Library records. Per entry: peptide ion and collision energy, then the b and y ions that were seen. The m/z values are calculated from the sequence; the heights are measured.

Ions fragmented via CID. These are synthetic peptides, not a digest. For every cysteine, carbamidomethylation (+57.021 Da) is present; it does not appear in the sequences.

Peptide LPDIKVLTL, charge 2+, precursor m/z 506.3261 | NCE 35
211.144(4) [b2]
233.150(6) [y2]
326.171(4) [b3]
439.255(3) [b4]
440.779(12) [b8++]
449.784(100) [y8++]
567.350(1) [b5]
573.397(6) [y5]
666.419(4) [b6]
686.481(5) [y6]
779.503(8) [b7]
801.508(17) [y7]
880.550(5) [b8]
898.561(7) [y8]

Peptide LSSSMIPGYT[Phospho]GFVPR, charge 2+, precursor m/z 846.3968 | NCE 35
272.172(3) [y2]
288.155(1) [b3]
371.240(3) [y3]
375.187(3) [b4]
488.718(7) [y8++]
506.228(6) [b5]
537.244(3) [y9++]
575.330(3) [y5]
593.786(1) [y10++]
619.312(14) [b6]
659.307(1) [y11++]
716.365(1) [b7]
756.344(2) [y6]
773.386(1) [b8]
789.855(2) [y14++]
936.450(2) [b9]
976.429(7) [y8]
1073.482(100) [y9]
1186.566(6) [y10]
1321.553(2) [b12]
1420.622(4) [b13]

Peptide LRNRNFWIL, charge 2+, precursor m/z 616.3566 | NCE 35
245.186(3) [y2]
270.192(4) [b2]
327.693(6) [b5++]
384.235(3) [b3]
401.228(5) [b6++]
431.265(1) [y3]
494.267(18) [b7++]
540.336(3) [b4]
550.809(19) [b8++]
559.815(100) [y8++]
654.379(1) [b5]
848.478(2) [y6]
962.521(8) [y7]
987.527(1) [b7]

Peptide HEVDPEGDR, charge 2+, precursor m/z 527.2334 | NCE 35
175.119(5) [y1]
267.109(32) [b2]
347.167(8) [y3]
366.177(7) [b3]
481.204(74) [b4]
573.263(100) [y5]
688.290(12) [y6]
707.299(4) [b6]
787.358(42) [y7]
879.348(7) [b8]
916.401(17) [y8]